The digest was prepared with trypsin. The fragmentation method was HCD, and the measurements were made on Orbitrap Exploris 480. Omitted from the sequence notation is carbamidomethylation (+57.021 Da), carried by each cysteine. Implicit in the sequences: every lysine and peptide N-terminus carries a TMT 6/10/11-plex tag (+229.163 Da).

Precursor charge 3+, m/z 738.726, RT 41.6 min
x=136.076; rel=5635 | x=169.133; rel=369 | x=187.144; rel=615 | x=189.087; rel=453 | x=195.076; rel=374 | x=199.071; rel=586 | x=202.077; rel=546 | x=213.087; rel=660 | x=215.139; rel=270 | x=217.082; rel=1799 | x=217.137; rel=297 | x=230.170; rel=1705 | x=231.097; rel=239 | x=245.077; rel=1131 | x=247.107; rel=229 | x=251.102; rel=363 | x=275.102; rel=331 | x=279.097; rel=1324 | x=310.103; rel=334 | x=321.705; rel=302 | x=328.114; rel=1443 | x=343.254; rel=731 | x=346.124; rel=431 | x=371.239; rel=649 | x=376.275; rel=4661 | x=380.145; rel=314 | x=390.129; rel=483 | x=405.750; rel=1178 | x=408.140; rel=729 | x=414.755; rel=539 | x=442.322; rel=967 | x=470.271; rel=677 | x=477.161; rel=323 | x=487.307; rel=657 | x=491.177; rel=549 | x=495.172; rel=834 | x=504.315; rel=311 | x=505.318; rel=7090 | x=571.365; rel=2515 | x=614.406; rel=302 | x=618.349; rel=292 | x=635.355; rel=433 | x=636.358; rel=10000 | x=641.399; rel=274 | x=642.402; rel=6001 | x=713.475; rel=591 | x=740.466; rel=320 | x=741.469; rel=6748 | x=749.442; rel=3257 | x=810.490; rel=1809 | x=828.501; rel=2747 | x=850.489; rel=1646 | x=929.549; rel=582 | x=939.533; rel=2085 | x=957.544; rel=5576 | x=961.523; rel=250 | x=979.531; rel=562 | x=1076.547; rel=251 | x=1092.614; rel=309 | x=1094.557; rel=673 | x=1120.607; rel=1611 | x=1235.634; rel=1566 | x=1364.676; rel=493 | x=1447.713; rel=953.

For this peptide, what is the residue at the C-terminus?
That is lysine (K).

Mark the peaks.
imm. Y at 136.076 | internal TL-CO at 187.144 | internal SE-CO at 189.087 | internal SE-H2O at 199.071 | internal ET-H2O at 213.087 | internal TL at 215.139 | internal SE at 217.082 | cleaved tag at 230.170 | internal ET at 231.097 | internal DE at 245.077 | internal YD-CO at 251.102 | internal YD at 279.097 | internal DET-H2O at 328.114 | b1 at 343.254 | internal DET at 346.124 | y1 at 376.275 | internal SEY at 380.145 | internal EYD-H2O at 390.129 | internal EYD at 408.140 | b2 at 442.322 | y2-H2O at 487.307 | internal SEYD at 495.172 | y2 at 505.318 | b3 at 571.365 | a4 at 614.406 | y3-H2O at 618.349 | y3 at 636.358 | b4 at 642.402 | a5 at 713.475 | b5 at 741.469 | y4 at 749.442 | b6-H2O at 810.490 | b6 at 828.501 | y5 at 850.489 | a7 at 929.549 | b7-H2O at 939.533 | b7 at 957.544 | y6-H2O at 961.523 | y6 at 979.531 | y7-H2O at 1076.547 | a8 at 1092.614 | y7 at 1094.557 | b8 at 1120.607 | b9 at 1235.634 | b10 at 1364.676 | b11-H2O at 1447.713

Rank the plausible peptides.
- LVEAVSEYDETLMEK [0.99]

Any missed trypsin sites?
It has none.